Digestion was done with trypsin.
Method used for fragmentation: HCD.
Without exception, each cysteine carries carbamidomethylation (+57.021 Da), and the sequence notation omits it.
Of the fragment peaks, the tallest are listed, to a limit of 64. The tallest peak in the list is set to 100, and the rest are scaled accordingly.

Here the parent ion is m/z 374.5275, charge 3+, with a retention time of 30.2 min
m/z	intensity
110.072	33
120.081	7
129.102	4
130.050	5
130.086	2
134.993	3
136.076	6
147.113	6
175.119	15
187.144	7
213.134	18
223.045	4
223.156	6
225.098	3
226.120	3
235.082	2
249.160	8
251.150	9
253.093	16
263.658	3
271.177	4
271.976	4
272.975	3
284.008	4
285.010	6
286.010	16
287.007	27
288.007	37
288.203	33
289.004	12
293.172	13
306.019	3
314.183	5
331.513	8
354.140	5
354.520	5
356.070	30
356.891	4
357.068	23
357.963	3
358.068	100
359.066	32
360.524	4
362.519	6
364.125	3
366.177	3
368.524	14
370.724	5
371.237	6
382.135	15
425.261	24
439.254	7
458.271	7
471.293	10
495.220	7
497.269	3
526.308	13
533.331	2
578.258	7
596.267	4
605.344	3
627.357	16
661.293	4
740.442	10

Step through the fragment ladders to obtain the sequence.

The precursor's neutral mass is 1120.561 Da, given m/z 374.5275 and charge 3+.

We read the y series from the C-terminus, starting from water plus a proton (19.018):
y1 175.119: +156.101 = R
y2 288.203: +113.084 = L/I
y3 425.261: +137.058 = H
y4 526.308: +101.047 = T
y5 627.357: +101.049 = T
y6 740.442: +113.085 = L/I
Mass difference, last y ion to MH+: 381.13 = an open gap

b ions in order from the N-terminus, measured from a proton (1.007):
b1 130.050: +129.043 = maybe E
b3 382.135: +252.085 = a gap, perhaps D + H
b4 495.220: +113.085 = L/I
b5 596.267: +101.047 = T

Combined: <gap 129.043><gap 252.085>LTTHLR. These steps give only the mass of each gap. L is written for L/I.

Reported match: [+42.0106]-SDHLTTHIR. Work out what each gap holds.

[+42.0106]-S weighs 129.043, for the gap of 129.043.
DH weighs 252.086, for the gap of 252.085.
Peptide mass: 1120.563 Da (calculated).

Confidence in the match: 99%
Peak labels: 175.119 [y1 +R], 288.203 [y2 +I], 425.261 [y3 +H], 213.134 [y3²⁺], 526.308 [y4 +T], 263.658 [y4²⁺], 627.357 [y5 +T], 314.183 [y5²⁺], 740.442 [y6 +L], 370.724 [y6²⁺], 439.254 [y7²⁺ +H], 293.172 [y7³⁺], 331.513 [y8³⁺ +D], 130.050 [b1 +[+42.0106]-S], 382.135 [b3 +DH], 495.220 [b4 +L], 596.267 [b5 +T], 271.177 [y2-NH3], 364.125 [b3-H2O], 578.258 [b5-H2O], 354.140 [a3], 368.524 [precursor-H2O³⁺], 366.177 [int. DHL], 110.072 [immonium H]